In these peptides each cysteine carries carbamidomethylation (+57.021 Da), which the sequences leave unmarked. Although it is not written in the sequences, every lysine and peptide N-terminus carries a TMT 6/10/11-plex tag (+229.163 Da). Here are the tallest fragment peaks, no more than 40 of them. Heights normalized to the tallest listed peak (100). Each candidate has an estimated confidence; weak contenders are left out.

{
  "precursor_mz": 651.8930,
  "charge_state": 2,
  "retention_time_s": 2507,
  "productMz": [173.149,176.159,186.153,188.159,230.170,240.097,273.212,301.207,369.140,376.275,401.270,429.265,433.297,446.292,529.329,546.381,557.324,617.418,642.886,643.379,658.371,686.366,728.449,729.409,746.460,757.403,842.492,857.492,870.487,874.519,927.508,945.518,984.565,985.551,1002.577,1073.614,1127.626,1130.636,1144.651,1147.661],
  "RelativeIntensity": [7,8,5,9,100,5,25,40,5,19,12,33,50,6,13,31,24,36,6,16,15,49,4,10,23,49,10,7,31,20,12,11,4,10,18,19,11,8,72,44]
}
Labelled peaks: tag ion at 230.17 | y(2) at 433.30 | b(5) at 757.40 | b(4) at 686.37 | b(1) at 301.21 | y(4) at 617.42 | b(2) at 429.27 | b(6) at 870.49 | y(3) at 546.38 | a(1) at 273.21 | b(3) at 557.32 | y(5) at 746.46 | y(6) at 874.52 | y(1) at 376.28 | y(7) at 1002.58 | prec-NH3^2+ at 643.38 | a(4) at 658.37 | a(3) at 529.33 | b(7) at 927.51 | a(2) at 401.27 | a(5) at 729.41 | y(7)-NH3 at 985.55 | a(6) at 842.49 | y(6)-NH3 at 857.49 | prec-H2O^2+ at 642.89
Assignment: AQQQ[Deamidated]ALGK
Confidence in the match: 0.99
Calculated mass: 1301.7709 Da
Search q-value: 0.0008
Protein's organism: Drosophila melanogaster
Observed mass: 1301.771 Da
Residues whose order the peaks leave open: none

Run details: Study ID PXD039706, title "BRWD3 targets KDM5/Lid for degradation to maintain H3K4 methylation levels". The sample comes from Drosophila melanogaster. Sample conditions: material: embryos; time: 18-24 h after egg laying; extract: anti-HA immunoprecipitation; mixed conditions: BRWD3-HA IP and Oregon-R control IP, 3 replicates each. Digest: trypsin. Acquisition details: instrument Orbitrap Fusion, fragmentation HCD.